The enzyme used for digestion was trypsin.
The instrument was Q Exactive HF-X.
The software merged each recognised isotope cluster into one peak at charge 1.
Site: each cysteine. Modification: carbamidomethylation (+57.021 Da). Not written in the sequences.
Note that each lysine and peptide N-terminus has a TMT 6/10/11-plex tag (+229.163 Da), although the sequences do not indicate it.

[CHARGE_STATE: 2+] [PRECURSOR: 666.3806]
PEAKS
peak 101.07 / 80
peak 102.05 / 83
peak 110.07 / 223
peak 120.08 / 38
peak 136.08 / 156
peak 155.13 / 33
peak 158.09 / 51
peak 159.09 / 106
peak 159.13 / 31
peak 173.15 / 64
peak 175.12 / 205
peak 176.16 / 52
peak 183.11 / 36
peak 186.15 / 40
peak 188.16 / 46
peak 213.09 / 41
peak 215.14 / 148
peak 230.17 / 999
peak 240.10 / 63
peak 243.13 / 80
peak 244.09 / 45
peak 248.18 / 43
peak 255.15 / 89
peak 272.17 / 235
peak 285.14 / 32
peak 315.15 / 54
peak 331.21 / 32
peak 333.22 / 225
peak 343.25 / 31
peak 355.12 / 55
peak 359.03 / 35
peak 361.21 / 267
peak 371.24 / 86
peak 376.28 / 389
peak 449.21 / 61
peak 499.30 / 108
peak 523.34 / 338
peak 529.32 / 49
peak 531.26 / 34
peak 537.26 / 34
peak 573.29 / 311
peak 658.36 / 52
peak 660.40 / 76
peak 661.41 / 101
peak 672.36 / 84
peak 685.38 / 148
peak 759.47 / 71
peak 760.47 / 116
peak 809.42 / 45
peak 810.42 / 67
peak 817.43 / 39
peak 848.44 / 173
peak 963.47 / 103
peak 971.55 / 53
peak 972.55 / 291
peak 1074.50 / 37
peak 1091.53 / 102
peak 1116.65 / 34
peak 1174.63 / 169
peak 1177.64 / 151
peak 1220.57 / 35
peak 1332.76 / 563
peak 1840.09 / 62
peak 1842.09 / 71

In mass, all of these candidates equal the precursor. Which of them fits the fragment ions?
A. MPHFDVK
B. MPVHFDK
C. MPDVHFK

Selected: C, MPDVHFK.

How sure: 98%
Fragment matches: 230.17 = intact tag, 376.28 = y(1), 523.34 = y(2), 573.29 = b(3), 361.21 = b(1), 333.22 = a(1), 110.07 = imm H, 672.36 = b(4), 660.40 = y(3), 759.47 = y(4), 449.21 = PDVH internal, 971.55 = y(6), 809.42 = b(5), 120.08 = imm F